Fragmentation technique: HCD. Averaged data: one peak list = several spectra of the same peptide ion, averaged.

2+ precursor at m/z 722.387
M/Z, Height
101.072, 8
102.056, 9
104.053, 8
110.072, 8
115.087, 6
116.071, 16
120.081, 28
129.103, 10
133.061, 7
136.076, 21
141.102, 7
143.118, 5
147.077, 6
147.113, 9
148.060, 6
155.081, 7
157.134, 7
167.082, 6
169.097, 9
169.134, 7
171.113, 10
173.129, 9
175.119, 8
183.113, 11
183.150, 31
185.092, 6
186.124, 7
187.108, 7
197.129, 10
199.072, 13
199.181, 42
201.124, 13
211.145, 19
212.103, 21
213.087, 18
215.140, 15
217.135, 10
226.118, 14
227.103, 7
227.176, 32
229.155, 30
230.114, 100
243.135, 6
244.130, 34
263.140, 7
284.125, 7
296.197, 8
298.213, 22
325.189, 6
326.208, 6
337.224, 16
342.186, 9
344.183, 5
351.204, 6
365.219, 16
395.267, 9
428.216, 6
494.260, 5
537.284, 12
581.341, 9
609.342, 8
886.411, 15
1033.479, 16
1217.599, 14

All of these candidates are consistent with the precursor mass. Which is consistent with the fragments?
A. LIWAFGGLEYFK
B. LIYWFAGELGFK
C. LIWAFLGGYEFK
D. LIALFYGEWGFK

D, sequence LIALFYGEWGFK. Compare the matched b and y ions: 3 for A, 4 for B, 3 for C and 8 for D.

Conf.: confident
Fragment annotation: 199.181 a_2+; 227.176 b_2+; 120.081 immonium F; 298.213 b_3+; 136.076 immonium Y; 1033.479 y_8+; 886.411 y_7+; 1217.599 y_10+; 537.284 y_4+; 129.103 y_1-H2O+; 147.113 y_1+; 102.056 immonium E; 351.204 y_3+